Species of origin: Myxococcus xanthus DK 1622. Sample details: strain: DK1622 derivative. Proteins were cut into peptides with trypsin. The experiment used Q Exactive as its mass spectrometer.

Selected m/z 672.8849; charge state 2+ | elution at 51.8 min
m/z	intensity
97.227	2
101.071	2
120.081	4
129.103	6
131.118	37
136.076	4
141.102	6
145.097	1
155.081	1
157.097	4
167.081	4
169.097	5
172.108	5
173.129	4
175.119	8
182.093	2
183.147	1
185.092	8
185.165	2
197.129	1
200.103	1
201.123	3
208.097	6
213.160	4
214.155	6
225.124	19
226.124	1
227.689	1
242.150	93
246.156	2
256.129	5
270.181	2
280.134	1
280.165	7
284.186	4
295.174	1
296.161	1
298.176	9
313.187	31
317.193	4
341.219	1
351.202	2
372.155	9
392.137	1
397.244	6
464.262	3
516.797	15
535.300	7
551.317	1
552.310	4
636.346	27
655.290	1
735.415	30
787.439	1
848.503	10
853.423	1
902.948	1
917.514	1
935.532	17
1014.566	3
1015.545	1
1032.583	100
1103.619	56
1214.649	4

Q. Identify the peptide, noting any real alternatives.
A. LQAPSIVTAFAAR
Reliability: 99%

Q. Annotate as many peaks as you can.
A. Imm-Q = 101.07; Imm-F = 120.08; internal-AP-CO = 141.10; internal-PS-CO = 157.10; internal-PS-H2O = 167.08; internal-AP = 169.10; internal-QA-CO = 172.11; internal-SI-CO = 173.13; y1 = 175.12; internal-PS = 185.09; internal-IV-CO = 185.17; internal-QA = 200.10; internal-SI = 201.12; internal-IV = 213.16; a2 = 214.16; b2-NH3 = 225.12; b2 = 242.15; y2 = 246.16; internal-APS = 256.13; internal-PSI-H2O = 280.17; b3-H2O = 295.17; b3-NH3 = 296.16; internal-PSI = 298.18; b3 = 313.19; y3 = 317.19; internal-PSIV = 397.24; y4 = 464.26; y10++ = 516.80; y5 = 535.30; y11++ = 552.31; y6 = 636.35; y7 = 735.42; y8 = 848.50; y9-H2O = 917.51; y9 = 935.53; y10-H2O = 1014.57; y10 = 1032.58; y11 = 1103.62; y12-NH3 = 1214.65